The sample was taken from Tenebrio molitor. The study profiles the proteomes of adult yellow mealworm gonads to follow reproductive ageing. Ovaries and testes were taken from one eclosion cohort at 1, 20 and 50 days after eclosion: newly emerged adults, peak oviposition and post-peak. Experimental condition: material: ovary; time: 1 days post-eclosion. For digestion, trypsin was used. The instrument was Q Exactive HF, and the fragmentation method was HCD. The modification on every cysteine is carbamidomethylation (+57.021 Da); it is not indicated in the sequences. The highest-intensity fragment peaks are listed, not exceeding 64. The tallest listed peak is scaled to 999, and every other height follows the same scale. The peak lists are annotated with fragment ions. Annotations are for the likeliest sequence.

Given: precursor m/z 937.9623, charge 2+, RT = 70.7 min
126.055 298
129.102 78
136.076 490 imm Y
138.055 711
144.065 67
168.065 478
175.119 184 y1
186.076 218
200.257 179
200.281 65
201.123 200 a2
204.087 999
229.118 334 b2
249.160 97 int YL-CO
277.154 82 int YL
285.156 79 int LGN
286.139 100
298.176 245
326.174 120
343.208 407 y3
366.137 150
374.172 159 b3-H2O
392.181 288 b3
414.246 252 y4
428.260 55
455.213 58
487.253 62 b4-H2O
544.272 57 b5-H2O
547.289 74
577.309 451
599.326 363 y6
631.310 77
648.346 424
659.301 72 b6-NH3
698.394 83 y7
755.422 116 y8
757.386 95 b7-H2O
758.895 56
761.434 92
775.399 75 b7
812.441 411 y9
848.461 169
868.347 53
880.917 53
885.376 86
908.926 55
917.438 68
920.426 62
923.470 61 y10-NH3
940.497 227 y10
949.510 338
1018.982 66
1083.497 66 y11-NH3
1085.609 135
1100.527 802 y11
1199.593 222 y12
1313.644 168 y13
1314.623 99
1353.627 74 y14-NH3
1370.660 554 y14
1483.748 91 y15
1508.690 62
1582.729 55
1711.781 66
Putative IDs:
1) EVYLGNVCQGGVGQAPAR (secure)
Bonds covered: 14 of 17 | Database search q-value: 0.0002 | Protein: acetyl-CoA C-acetyltransferase (GEV33_013889, A0A8J6H6D4) | Species: Tenebrio molitor | Order taken from the database: E1-V2, G13-Q14, P16-A17